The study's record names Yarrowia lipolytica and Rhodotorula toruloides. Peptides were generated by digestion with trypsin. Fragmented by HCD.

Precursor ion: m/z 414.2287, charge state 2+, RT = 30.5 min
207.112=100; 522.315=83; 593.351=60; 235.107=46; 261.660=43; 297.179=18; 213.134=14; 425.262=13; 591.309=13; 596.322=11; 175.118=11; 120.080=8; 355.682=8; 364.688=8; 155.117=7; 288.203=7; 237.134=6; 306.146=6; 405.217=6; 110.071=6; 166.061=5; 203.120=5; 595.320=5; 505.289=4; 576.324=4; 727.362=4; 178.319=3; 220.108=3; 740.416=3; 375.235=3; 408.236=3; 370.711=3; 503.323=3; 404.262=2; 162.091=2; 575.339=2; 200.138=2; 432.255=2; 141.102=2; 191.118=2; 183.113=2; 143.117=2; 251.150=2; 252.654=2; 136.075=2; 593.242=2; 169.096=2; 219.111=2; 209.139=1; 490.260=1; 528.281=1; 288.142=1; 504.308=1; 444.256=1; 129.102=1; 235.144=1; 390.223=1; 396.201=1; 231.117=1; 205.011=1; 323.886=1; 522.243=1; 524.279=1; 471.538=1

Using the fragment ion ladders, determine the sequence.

Given a precursor m/z of 414.2287 and a charge of 2+, the neutral mass equals 826.443 Da.

The y series is read from the C-terminus and starts from water plus a proton (19.018):
y1 175.118: +156.100 = R
y2 288.203: +113.085 = L/I
y3 425.262: +137.059 = H
y4 522.315: +97.053 = P
y5 593.351: +71.036 = A
y6 740.416: +147.065 = F
Step from the last y ion to MH+: 87.03 = S

b series, N-terminal end first, starting from the mass of a proton (1.007):
b2 235.107: +234.100 = a gap that may be A + Y, or F + S, or H + P (this step gives no order)
b3 306.146: +71.039 = A

Peptide match SFAPHLR; calc. mass 826.445 Da. The steps do not tell L from I, so the letters chosen there are not shown by the ladders.

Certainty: 99%
Identified fragments: imm H (110.071), imm F (120.080), internal-AP-CO (141.102), internal-AP (169.096), y1 (175.118), internal-FA-CO (191.118), a2 (207.112), internal-FA (219.111), b2 (235.107), internal-HL (251.150), y4++ (261.660), y2 (288.203), y5++ (297.179), b3 (306.146), y6++ (370.711), y3-NH3 (408.236), y3 (425.262), y4-NH3 (505.289), b5-H2O (522.243), y4 (522.315), y5-NH3 (576.324), y5 (593.351), y6 (740.416)